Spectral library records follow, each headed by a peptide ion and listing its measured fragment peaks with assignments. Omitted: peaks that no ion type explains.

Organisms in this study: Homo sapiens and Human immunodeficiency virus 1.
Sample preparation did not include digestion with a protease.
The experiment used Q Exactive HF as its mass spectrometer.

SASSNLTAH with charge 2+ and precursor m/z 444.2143
74.060 3 T immonium
86.097 9 L/I immonium
110.072 8 H immonium
131.082 100 a2
147.077 6 internal-SS-CO
156.077 34 y1
157.061 2 internal-SS-H2O
159.077 54 b2
175.072 5 internal-SS
209.104 2 y2-H2O
227.114 13 y2
228.098 4 b3-H2O
246.108 4 b3
289.114 2 internal-SSN
328.162 16 y3
441.246 9 y4
538.262 2 y5-NH3
555.289 7 y5
642.322 5 y6
729.353 8 y7
Confidence: confident, 99%

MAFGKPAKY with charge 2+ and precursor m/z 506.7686
84.081 32 K-NH3 immonium
104.053 87 M immonium
120.081 85 F immonium
136.076 28 Y immonium
175.090 100 a2
182.081 24 y1
203.085 69 b2
297.192 31 internal-KPA
478.265 40 y4
663.382 31 y6
810.450 87 y7
881.486 41 y8
Confidence: confident, 99%

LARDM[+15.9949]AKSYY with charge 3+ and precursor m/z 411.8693
86.097 100 L/I immonium
136.076 84 Y immonium
157.134 8 a2
182.081 42 y1
223.108 23 internal-SY-CO
251.103 10 internal-SY
345.145 9 y2
674.328 9 b6
802.423 9 b7
871.443 5 b8-H2O
1024.523 14 a9
1049.471 8 y8
1052.519 6 b9
1056.510 33 y9-CH4SO
1120.508 55 y9
Confidence: confident, 99%

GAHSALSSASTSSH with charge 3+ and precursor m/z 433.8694
110.071 53 H immonium
156.077 100 y1
159.076 10 internal-SA
225.098 17 y2-H2O
243.109 36 y2
266.124 8 b3
330.141 23 y3
406.183 12 b5-H2O
424.194 18 b5
431.188 22 y4
500.210 10 y5-H2O
509.283 18 a6
518.220 49 y5
537.278 23 b6
589.257 14 y6
606.299 11 b7-H2O
624.309 7 b7
693.329 12 b8-H2O
Confidence: confident, 99%

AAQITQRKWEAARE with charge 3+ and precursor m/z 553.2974
115.085 9 a2
143.082 15 b2
271.140 18 b3
446.236 8 y4
575.279 9 y5
761.357 15 y6
1173.613 11 y9
1257.634 6 y10-NH3
1274.659 79 y10
1387.743 100 y11
1498.776 46 y12-NH3
1515.801 85 y12
1586.837 34 y13
1657.881 85 parent
Confidence: confident, 99%

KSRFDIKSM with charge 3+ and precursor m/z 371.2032
84.081 100 K-NH3 immonium
86.096 17 L/I immonium
88.039 5 D immonium
104.053 29 M immonium
120.081 13 F immonium
150.059 18 y1
237.090 14 y2
506.236 15 internal-SRFD
617.304 25 b5-NH3
634.330 6 b5
730.388 11 b6-NH3
747.413 23 b6
858.478 8 b7-NH3
983.497 27 y8
Confidence: confident, 99%